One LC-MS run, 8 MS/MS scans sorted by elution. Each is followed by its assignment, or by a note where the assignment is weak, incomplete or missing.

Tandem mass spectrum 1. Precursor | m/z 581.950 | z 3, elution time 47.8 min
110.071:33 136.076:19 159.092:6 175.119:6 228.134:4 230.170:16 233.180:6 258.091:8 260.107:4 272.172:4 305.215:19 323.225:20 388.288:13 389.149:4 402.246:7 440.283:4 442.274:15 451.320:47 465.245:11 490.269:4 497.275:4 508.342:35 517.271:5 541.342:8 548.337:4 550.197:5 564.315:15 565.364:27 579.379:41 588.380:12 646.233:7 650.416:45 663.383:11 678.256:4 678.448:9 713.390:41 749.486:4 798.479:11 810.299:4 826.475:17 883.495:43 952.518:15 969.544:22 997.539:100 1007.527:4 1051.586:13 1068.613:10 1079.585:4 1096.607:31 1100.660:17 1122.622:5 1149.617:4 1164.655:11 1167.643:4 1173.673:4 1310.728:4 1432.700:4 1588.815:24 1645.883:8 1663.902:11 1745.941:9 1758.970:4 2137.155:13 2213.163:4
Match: VC(cam)EPC(cam)YEQLNK(tmtpro), probability 90%
Modified residues: carbamidomethylation on C2, carbamidomethylation on C5 and a TMTpro tag on K11; Molecular formula: C68[13C]7H119N17[15N]2O24S2; Bond coverage: 6 of 10; Protein match: Hepatocyte growth factor-regulated tyrosine kinase substrate (Hgs, Q9JJ50)
Peak labels:
110.071 33 none
136.076 19 Imm-Y
159.092 6 none
175.119 6 none
228.134 4 none
230.170 16 none
233.180 6 none
258.091 8 none
260.107 4 b2
272.172 4 none
305.215 19 whole tag
323.225 20 none
388.288 13 none
389.149 4 b3
402.246 7 none
440.283 4 none
442.274 15 none
451.320 47 y1
465.245 11 none
490.269 4 none
497.275 4 none
508.342 35 none
517.271 5 none
541.342 8 none
548.337 4 y2-NH3
550.197 5 none
564.315 15 none
565.364 27 y2
579.379 41 none
588.380 12 none
646.233 7 b5
650.416 45 none
663.383 11 none
678.256 4 none
678.448 9 y3
713.390 41 none
749.486 4 none
798.479 11 none
810.299 4 none
826.475 17 none
883.495 43 none
952.518 15 none
969.544 22 none
997.539 100 none
1007.527 4 none
1051.586 13 none
1068.613 10 none
1079.585 4 none
1096.607 31 none
1100.660 17 none
1122.622 5 none
1149.617 4 none
1164.655 11 none
1167.643 4 none
1173.673 4 none
1310.728 4 none
1432.700 4 none
1588.815 24 none
1645.883 8 none
1663.902 11 none
1745.941 9 none
1758.970 4 none
2137.155 13 none
2213.163 4 none

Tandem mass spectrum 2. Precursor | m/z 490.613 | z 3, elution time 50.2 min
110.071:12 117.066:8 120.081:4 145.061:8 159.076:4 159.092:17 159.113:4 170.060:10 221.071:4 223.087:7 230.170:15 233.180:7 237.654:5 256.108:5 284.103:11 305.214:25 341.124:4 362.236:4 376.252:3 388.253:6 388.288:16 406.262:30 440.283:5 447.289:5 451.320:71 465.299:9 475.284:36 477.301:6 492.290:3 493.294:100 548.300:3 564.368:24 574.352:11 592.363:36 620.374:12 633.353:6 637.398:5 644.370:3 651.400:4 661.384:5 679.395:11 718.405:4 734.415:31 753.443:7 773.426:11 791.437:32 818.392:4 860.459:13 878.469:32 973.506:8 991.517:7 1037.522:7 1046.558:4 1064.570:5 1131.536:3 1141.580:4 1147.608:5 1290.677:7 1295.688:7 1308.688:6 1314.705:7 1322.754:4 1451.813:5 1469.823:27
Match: (tmtpro)-TSVSGN(-nh3)WK(tmtpro), probability 75%
Peak labels:
110.071 12 none
117.066 8 internal SG-CO
120.081 4 none
145.061 8 internal SG
159.076 4 none
159.092 17 Imm-W
159.113 4 none
170.060 10 none
221.071 4 none
223.087 7 none
230.170 15 none
233.180 7 none
237.654 5 none
256.108 5 internal N(-nh3)W-CO
284.103 11 internal N(-nh3)W
305.214 25 whole tag
341.124 4 internal GN(-nh3)W
362.236 4 none
376.252 3 none
388.253 6 none
388.288 16 none
406.262 30 b1
440.283 5 none
447.289 5 none
451.320 71 y1
465.299 9 a2
475.284 36 b2-H2O
477.301 6 none
492.290 3 none
493.294 100 b2
548.300 3 none
564.368 24 a3
574.352 11 b3-H2O
592.363 36 b3
620.374 12 y2-NH3
633.353 6 none
637.398 5 y2
644.370 3 none
651.400 4 a4
661.384 5 b4-H2O
679.395 11 b4
718.405 4 b5-H2O
734.415 31 y3
753.443 7 none
773.426 11 y4-H2O
791.437 32 y4
818.392 4 none
860.459 13 y5-H2O
878.469 32 y5
973.506 8 none
991.517 7 none
1037.522 7 none
1046.558 4 y7-H2O
1064.570 5 y7
1131.536 3 none
1141.580 4 none
1147.608 5 none
1290.677 7 none
1295.688 7 none
1308.688 6 none
1314.705 7 none
1322.754 4 none
1451.813 5 none
1469.823 27 precursor

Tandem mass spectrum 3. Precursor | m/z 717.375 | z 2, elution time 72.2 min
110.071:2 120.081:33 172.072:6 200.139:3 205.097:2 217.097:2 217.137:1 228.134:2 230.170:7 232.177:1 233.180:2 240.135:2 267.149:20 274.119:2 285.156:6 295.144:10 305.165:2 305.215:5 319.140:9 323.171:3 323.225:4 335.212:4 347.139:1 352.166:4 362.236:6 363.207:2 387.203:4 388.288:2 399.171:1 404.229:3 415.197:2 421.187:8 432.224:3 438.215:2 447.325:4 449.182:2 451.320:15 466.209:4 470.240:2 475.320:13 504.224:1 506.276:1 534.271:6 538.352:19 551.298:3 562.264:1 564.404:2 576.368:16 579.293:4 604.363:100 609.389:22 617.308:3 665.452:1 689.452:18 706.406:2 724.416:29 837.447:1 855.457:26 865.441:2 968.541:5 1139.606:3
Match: FFGNLMDASK(tmtpro), probability 99%
Modified residues: a TMTpro tag on K10; Molecular formula: C59[13C]7H101N13[15N]2O18S; Bond coverage: 8 of 9; Protein match: Phosphoglucomutase-1 (Pgm1, P38652)
Peak labels:
110.071 2 none
120.081 33 Imm-F
172.072 6 internal GN
200.139 3 internal NL-CO
205.097 2 internal FG
217.097 2 none
217.137 1 none
228.134 2 internal NL
230.170 7 none
232.177 1 none
233.180 2 none
240.135 2 none
267.149 20 a2
274.119 2 none
285.156 6 internal GNL
295.144 10 b2
305.165 2 none
305.215 5 whole tag
319.140 9 internal FGN
323.171 3 none
323.225 4 none
335.212 4 none
347.139 1 none
352.166 4 b3
362.236 6 none
363.207 2 none
387.203 4 none
388.288 2 none
399.171 1 none
404.229 3 none
415.197 2 none
421.187 8 none
432.224 3 internal FGNL
438.215 2 a4
447.325 4 none
449.182 2 b4-NH3
451.320 15 y1
466.209 4 b4
470.240 2 none
475.320 13 none
504.224 1 none
506.276 1 none
534.271 6 none
538.352 19 y2
551.298 3 a5
562.264 1 b5-NH3
564.404 2 none
576.368 16 none
579.293 4 b5
604.363 100 none
609.389 22 y3
617.308 3 none
665.452 1 none
689.452 18 none
706.406 2 y4-H2O
724.416 29 y4
837.447 1 y5-H2O
855.457 26 y5
865.441 2 none
968.541 5 y6
1139.606 3 y8

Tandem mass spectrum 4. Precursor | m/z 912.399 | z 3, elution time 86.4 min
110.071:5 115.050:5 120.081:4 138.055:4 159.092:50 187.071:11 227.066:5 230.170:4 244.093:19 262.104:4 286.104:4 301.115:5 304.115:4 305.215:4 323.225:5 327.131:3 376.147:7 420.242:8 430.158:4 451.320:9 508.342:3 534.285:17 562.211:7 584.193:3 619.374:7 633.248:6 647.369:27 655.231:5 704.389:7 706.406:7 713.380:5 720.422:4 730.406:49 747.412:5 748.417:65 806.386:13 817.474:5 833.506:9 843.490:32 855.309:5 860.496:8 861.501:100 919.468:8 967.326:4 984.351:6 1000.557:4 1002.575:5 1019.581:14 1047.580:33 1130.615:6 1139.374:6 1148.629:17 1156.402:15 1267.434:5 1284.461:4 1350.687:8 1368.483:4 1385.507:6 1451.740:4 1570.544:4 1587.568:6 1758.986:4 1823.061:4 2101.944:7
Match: (tmtpro)-DNLTLWTSDTQGDEAEAGEGGEN plus a sodium ion in place of a proton (+21.982 Da), site not determined, probability 90%
Protein match: 14-3-3 protein zeta/delta (Ywhaz, P63102)
Peak labels:
110.071 5 none
115.050 5 y1-H2O
120.081 4 none
138.055 4 none
159.092 50 Imm-W
187.071 11 internal GE
227.066 5 none
230.170 4 none
244.093 19 y2-H2O
262.104 4 y2
286.104 4 internal TSD-H2O
301.115 5 y3-H2O
304.115 4 internal TSD
305.215 4 whole tag
323.225 5 none
327.131 3 none
376.147 7 y4
420.242 8 b1
430.158 4 internal QGDE
451.320 9 none
508.342 3 none
534.285 17 b2
562.211 7 y6
584.193 3 none
619.374 7 a3
633.248 6 y7
647.369 27 b3
655.231 5 none
704.389 7 none
706.406 7 none
713.380 5 none
720.422 4 a4
730.406 49 b4-H2O
747.412 5 none
748.417 65 b4
806.386 13 none
817.474 5 none
833.506 9 a5
843.490 32 b5-H2O
855.309 5 y9
860.496 8 none
861.501 100 b5
919.468 8 none
967.326 4 y10-NH3
984.351 6 y10
1000.557 4 none
1002.575 5 none
1019.581 14 a6
1047.580 33 b6
1130.615 6 b7-H2O
1139.374 6 y12-NH3
1148.629 17 b7
1156.402 15 y12
1267.434 5 y13-NH3
1284.461 4 y13
1350.687 8 b9
1368.483 4 y14-NH3
1385.507 6 y14
1451.740 4 b10
1570.544 4 y16-NH3
1587.568 6 y16
1758.986 4 none
1823.061 4 none
2101.944 7 none

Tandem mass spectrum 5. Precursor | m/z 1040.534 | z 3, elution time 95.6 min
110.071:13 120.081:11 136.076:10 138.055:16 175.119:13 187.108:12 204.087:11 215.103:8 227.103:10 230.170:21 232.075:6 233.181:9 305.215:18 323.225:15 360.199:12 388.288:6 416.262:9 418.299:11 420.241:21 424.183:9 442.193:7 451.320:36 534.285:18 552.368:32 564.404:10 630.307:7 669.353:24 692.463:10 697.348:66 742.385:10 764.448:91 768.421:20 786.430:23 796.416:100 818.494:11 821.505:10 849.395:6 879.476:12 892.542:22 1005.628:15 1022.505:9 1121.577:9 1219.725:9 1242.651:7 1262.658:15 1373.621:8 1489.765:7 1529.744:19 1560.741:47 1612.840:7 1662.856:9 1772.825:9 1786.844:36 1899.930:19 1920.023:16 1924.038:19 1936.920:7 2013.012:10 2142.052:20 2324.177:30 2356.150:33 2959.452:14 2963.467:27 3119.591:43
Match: (tmtpro)-DNYVPEVSALDQEIIEVDPDTK(tmtpro) and a sodium ion in place of a proton (+21.982 Da), position not fixed by the fragments, probability 90%
Peak labels:
110.071 13 none
120.081 11 none
136.076 10 Imm-Y
138.055 16 none
175.119 13 none
187.108 12 internal VS
204.087 11 none
215.103 8 internal VD
227.103 10 internal PE
230.170 21 none
232.075 6 none
233.181 9 none
305.215 18 whole tag
323.225 15 none
360.199 12 none
388.288 6 none
416.262 9 none
418.299 11 none
420.241 21 b1
424.183 9 none
442.193 7 none
451.320 36 y1
534.285 18 b2
552.368 32 y2
564.404 10 none
630.307 7 none
669.353 24 a3
692.463 10 none
697.348 66 b3
742.385 10 none
764.448 91 y4
768.421 20 a4
786.430 23 none
796.416 100 b4
818.494 11 none
821.505 10 none
849.395 6 none
879.476 12 y5
892.542 22 none
1005.628 15 none
1022.505 9 b6
1121.577 9 b7
1219.725 9 none
1242.651 7 none
1262.658 15 none
1373.621 8 none
1489.765 7 none
1529.744 19 b11
1560.741 47 none
1612.840 7 none
1662.856 9 none
1772.825 9 none
1786.844 36 b13
1899.930 19 b14
1920.023 16 none
1924.038 19 none
1936.920 7 none
2013.012 10 b15
2142.052 20 b16
2324.177 30 y18
2356.150 33 b18
2959.452 14 none
2963.467 27 none
3119.591 43 precursor

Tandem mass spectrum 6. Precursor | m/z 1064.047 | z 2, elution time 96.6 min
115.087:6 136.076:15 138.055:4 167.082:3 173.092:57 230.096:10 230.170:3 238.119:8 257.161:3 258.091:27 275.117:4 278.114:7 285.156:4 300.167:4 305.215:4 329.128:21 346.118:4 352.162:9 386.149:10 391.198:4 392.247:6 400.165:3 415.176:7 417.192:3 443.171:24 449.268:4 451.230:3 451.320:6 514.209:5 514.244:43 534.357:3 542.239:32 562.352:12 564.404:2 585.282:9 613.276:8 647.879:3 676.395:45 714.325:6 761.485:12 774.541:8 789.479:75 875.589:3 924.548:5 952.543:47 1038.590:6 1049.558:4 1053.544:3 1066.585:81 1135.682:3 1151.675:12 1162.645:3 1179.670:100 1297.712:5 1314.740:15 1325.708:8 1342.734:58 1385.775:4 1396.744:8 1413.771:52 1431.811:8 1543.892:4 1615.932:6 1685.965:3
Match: (tmtpro)-SGLNIYNLYAPC(cam)AGGVPG, probability 99%
Modified residues: a TMTpro tag on the N-terminus and carbamidomethylation on C12; Molecular formula: C89[13C]7H148N22[15N]2O28S; Bond coverage: 11 of 17; Termini: one end was not made by the enzyme
Peak labels:
115.087 6 none
136.076 15 Imm-Y
138.055 4 none
167.082 3 none
173.092 57 y2
230.096 10 internal PC(cam)-CO
230.170 3 none
238.119 8 none
257.161 3 none
258.091 27 internal PC(cam)
275.117 4 none
278.114 7 internal YN
285.156 4 internal GLN
300.167 4 none
305.215 4 whole tag
329.128 21 internal APC(cam)
346.118 4 internal C(cam)AGG
352.162 9 none
386.149 10 internal PC(cam)AG
391.198 4 internal NIY
392.247 6 b1
400.165 3 internal APC(cam)A
415.176 7 none
417.192 3 none
443.171 24 internal PC(cam)AGG
449.268 4 b2
451.230 3 none
451.320 6 none
514.209 5 none
514.244 43 none
534.357 3 a3
542.239 32 internal PC(cam)AGGV
562.352 12 b3
564.404 2 none
585.282 9 none
613.276 8 none
647.879 3 none
676.395 45 b4
714.325 6 y8
761.485 12 a5
774.541 8 none
789.479 75 b5
875.589 3 none
924.548 5 a6
952.543 47 b6
1038.590 6 a7
1049.558 4 b7-NH3
1053.544 3 none
1066.585 81 b7
1135.682 3 none
1151.675 12 a8
1162.645 3 b8-NH3
1179.670 100 b8
1297.712 5 none
1314.740 15 a9
1325.708 8 b9-NH3
1342.734 58 b9
1385.775 4 a10
1396.744 8 b10-NH3
1413.771 52 b10
1431.811 8 none
1543.892 4 none
1615.932 6 none
1685.965 3 none

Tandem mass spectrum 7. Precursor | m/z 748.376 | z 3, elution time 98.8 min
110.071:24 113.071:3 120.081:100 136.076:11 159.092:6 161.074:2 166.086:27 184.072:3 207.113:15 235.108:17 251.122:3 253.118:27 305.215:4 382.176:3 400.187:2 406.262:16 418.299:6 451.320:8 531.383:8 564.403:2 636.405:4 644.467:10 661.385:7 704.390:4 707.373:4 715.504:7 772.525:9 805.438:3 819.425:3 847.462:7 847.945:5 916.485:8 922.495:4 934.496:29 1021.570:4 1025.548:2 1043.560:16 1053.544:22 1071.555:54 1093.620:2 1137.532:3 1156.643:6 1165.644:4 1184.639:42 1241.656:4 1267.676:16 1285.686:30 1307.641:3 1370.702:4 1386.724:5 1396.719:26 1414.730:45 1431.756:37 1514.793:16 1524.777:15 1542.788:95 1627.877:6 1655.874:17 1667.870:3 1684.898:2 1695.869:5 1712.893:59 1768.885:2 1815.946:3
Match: (tmtpro)-TPGTWSHITEQIGMFSF, probability 99%
Modified residues: a TMTpro tag on the N-terminus; Molecular formula: C97[13C]7H152N22[15N]2O29S; Bond coverage: 14 of 16; Protein match: Aspartate aminotransferase, cytoplasmic (Got1, P13221); Termini: one end was not made by the enzyme
Peak labels:
110.071 24 Imm-H
113.071 3 none
120.081 100 Imm-F
136.076 11 none
159.092 6 Imm-W
161.074 2 none
166.086 27 y1
184.072 3 none
207.113 15 none
235.108 17 y2-H2O
251.122 3 none
253.118 27 y2
305.215 4 whole tag
382.176 3 y3-H2O
400.187 2 y3
406.262 16 b1
418.299 6 none
451.320 8 none
531.383 8 none
564.403 2 none
636.405 4 none
644.467 10 none
661.385 7 b4
704.390 4 none
707.373 4 none
715.504 7 none
772.525 9 none
805.438 3 none
819.425 3 none
847.462 7 b5
847.945 5 b13-H2O++
916.485 8 b6-H2O
922.495 4 none
934.496 29 b6
1021.570 4 none
1025.548 2 none
1043.560 16 a7
1053.544 22 b7-H2O
1071.555 54 b7
1093.620 2 none
1137.532 3 none
1156.643 6 a8
1165.644 4 none
1184.639 42 b8
1241.656 4 none
1267.676 16 b9-H2O
1285.686 30 b9
1307.641 3 none
1370.702 4 none
1386.724 5 none
1396.719 26 b10-H2O
1414.730 45 b10
1431.756 37 none
1514.793 16 a11
1524.777 15 b11-H2O
1542.788 95 b11
1627.877 6 a12
1655.874 17 b12
1667.870 3 none
1684.898 2 a13
1695.869 5 b13-NH3
1712.893 59 b13
1768.885 2 none
1815.946 3 none

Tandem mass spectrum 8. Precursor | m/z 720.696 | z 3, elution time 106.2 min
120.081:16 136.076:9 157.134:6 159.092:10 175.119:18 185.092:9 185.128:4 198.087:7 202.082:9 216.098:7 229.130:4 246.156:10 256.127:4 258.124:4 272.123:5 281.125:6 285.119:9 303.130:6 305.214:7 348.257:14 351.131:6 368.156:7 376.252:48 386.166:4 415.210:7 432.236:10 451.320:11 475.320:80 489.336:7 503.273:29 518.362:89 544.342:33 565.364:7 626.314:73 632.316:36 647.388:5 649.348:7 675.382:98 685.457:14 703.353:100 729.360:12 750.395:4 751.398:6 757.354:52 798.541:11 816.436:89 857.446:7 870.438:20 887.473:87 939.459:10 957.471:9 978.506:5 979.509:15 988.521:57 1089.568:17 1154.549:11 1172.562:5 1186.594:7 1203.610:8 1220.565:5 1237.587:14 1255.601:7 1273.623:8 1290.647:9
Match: (tmtpro)-AVC(triox)MLSNTTAIAEAWAR, probability 90%
Modified residues: a TMTpro tag on the N-terminus and trioxidation on C3; Molecular formula: C85[13C]7H151N23[15N]2O30S2; Bond coverage: 16 of 16
Peak labels:
120.081 16 none
136.076 9 none
157.134 6 internal AI-CO
159.092 10 Imm-W
175.119 18 y1
185.092 9 none
185.128 4 internal AI
198.087 7 internal NT-H2O
202.082 9 internal SN
216.098 7 internal NT
229.130 4 y2-NH3
246.156 10 y2
256.127 4 none
258.124 4 internal AW
272.123 5 internal AEA
281.125 6 none
285.119 9 internal SNT-H2O
303.130 6 internal SNT
305.214 7 whole tag
348.257 14 a1
351.131 6 none
368.156 7 none
376.252 48 b1
386.166 4 none
415.210 7 y3-NH3
432.236 10 y3
451.320 11 none
475.320 80 b2
489.336 7 none
503.273 29 y4
518.362 89 none
544.342 33 none
565.364 7 none
626.314 73 b3
632.316 36 y5
647.388 5 none
649.348 7 none
675.382 98 none
685.457 14 none
703.353 100 y6
729.360 12 a4
750.395 4 none
751.398 6 none
757.354 52 b4
798.541 11 none
816.436 89 y7
857.446 7 none
870.438 20 b5
887.473 87 y8
939.459 10 b6-H2O
957.471 9 b6
978.506 5 none
979.509 15 none
988.521 57 y9
1089.568 17 y10
1154.549 11 b8-H2O
1172.562 5 b8
1186.594 7 y11-NH3
1203.610 8 y11
1220.565 5 none
1237.587 14 none
1255.601 7 b9-H2O
1273.623 8 none
1290.647 9 y12

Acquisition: In terms of species, the sample is from Rattus norvegicus. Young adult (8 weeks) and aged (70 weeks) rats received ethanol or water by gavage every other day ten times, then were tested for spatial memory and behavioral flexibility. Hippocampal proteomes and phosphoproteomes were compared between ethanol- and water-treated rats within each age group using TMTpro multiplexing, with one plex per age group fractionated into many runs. Recorded for this sample: material: hippocampus; time: young adult (8 weeks old at start); tmt mix: ethanol gavage and water gavage rats; fraction: 11. Protein digestion was performed with trypsin. Instrument | Q Exactive HF.